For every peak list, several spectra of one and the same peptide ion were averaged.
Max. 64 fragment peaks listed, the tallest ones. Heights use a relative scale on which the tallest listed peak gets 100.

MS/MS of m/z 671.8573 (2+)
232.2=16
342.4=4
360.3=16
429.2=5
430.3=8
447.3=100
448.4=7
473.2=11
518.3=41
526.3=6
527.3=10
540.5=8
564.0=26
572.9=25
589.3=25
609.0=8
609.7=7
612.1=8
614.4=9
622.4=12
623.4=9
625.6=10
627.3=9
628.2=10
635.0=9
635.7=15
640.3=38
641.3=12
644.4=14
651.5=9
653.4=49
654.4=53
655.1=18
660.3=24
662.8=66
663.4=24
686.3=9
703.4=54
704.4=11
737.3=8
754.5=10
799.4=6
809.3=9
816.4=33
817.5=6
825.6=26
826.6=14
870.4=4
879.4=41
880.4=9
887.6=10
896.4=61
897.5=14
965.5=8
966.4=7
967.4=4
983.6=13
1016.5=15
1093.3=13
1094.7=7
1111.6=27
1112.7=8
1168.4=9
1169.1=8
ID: VVQEALNAASQGR
Assignment confidence: firm
PTMs: none
Calculated mass: 1341.7001 Da
Cleavages seen: 10 of 12
Protein's organism: Schizosaccharomyces pombe
Matched peaks:
232.2 y2
360.3 y3
447.3 y4
518.3 y5
589.3 y6
703.4 y7
816.4 y8
887.6 y9
1016.5 y10
572.9 y11++
527.3 b5
640.3 b6
754.5 b7
825.6 b8
896.4 b9
983.6 b10
1111.6 b11
429.2 y4-H2O
686.3 y7-NH3
799.4 y8-NH3
870.4 y9-NH3
965.5 b10-H2O
1094.7 b11-NH3
622.4 b6-H2O or y12++
662.8 parent-H2O++
448.4 y4 iso1
641.3 b6 iso1
704.4 y7 iso1
817.5 y8 iso1
826.6 b8 iso1
897.5 b9 iso1
1112.7 b11 iso1

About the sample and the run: Species of origin: Schizosaccharomyces pombe. Fragmented using CID. Fragment tolerance: 0.5 m/z.